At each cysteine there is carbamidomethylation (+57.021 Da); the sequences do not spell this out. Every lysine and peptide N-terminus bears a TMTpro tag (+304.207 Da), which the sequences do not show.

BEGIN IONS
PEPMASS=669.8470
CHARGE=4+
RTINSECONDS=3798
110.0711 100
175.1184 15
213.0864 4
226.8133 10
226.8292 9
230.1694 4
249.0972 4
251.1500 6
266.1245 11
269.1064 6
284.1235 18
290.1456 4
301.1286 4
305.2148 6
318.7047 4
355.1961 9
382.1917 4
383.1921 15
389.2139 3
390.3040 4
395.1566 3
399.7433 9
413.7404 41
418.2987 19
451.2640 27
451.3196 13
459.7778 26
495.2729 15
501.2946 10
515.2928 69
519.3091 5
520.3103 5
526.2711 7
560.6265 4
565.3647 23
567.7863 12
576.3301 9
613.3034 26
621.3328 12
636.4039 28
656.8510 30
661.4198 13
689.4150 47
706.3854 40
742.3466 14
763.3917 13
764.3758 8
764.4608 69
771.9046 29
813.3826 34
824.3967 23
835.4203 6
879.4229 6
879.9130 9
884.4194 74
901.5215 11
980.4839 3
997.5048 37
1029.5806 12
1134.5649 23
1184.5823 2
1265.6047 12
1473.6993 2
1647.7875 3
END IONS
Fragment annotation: 175.1184 y1+, 290.1456 y2+, 389.2139 y3+, 526.2711 y4+, 613.3034 y5+, 742.3466 y6+, 813.3826 y7+, 884.4194 y8+, 997.5048 y9+, 1134.5649 y10+, 567.7863 y10++, 1265.6047 y11+, 1647.7875 y15+, 824.3967 y15++, 418.2987 b1+, 565.3647 b2+, 636.4039 b3+, 764.4608 b4+, 901.5215 b5+, 451.2640 b5++, 1029.5806 b6+, 515.2928 b6++, 621.3328 b8++, 656.8510 b9++, 706.3854 b10++, 771.9046 b11++, 560.6265 b12+++, 763.3917 b18+++, 980.4839 y9-NH3+, 879.4229 y16-H2O++, 879.9130 y16-NH3++, 390.3040 a1+, 213.0864 int(PD), 251.1500 int(HL), 266.1245 int(QH), 269.1064 int(MH), 284.1235 int(PDA), 382.1917 int(MHL), 383.1921 int(PDAV), 110.0711 immonium H, 305.2148 whole tag
Suggested sequence: IFAQHQPDAVMHLAAESHVDR
Confidence in the match: firm, 99%
PTMs: only the fixed ones
Calculated mass: 2675.3563 Da
Error: +1.0 ppm
Explained intensity: 77%
Cleavages seen: 19 of 20
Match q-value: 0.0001
Residues whose order the peaks leave open: P7-D8

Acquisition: Cleavage enzyme: trypsin. The peptides were measured on Orbitrap Fusion Lumos.